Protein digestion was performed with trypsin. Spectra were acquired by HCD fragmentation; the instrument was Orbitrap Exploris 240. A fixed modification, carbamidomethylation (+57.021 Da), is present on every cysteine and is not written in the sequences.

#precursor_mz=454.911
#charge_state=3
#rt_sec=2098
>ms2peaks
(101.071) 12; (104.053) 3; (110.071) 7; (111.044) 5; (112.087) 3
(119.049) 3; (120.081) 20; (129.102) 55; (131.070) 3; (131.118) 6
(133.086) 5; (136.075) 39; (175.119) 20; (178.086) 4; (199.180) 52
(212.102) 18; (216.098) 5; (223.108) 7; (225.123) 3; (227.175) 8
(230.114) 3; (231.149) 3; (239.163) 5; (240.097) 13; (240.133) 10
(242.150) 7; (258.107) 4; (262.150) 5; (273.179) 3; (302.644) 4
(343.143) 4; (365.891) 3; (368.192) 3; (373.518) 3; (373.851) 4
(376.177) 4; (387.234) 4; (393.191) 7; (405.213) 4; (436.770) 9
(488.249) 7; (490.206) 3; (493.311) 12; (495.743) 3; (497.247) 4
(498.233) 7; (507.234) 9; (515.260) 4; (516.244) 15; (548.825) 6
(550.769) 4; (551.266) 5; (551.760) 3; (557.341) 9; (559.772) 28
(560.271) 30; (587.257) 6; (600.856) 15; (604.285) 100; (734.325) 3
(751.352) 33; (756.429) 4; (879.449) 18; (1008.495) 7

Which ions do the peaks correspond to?
y1 175.119, y2 262.150, y3 393.191, y4 507.234, y5 604.285, y5^2+ 302.644, y6 751.352, y6^2+ 376.177, y7 879.449, y8 1008.495, b2 227.175, y4-17 490.206, y5-17 587.257, y6-17 734.325, y8-18^2+ 495.743, y9-18^2+ 559.772, y9-17^2+ 560.271, a2 199.180, int PN 212.102, int QE-28 230.114, int QE-18 240.097, int LQ 242.150, int QE 258.107, int PNM 343.143, int EKF 405.213, immonium Q 101.071, immonium M 104.053, immonium R-17 112.087, immonium F 120.081

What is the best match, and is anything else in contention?
* LLQEKFPNMSR (confident)

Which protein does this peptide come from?
Suppressor of SWI4 1 homolog (PPAN, Q9NQ55), residues 213 to 223.

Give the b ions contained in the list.
b2.

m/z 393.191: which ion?
At m/z 393.191 the ion is y3, which denotes the last 3 residues (MSR), charge 1+.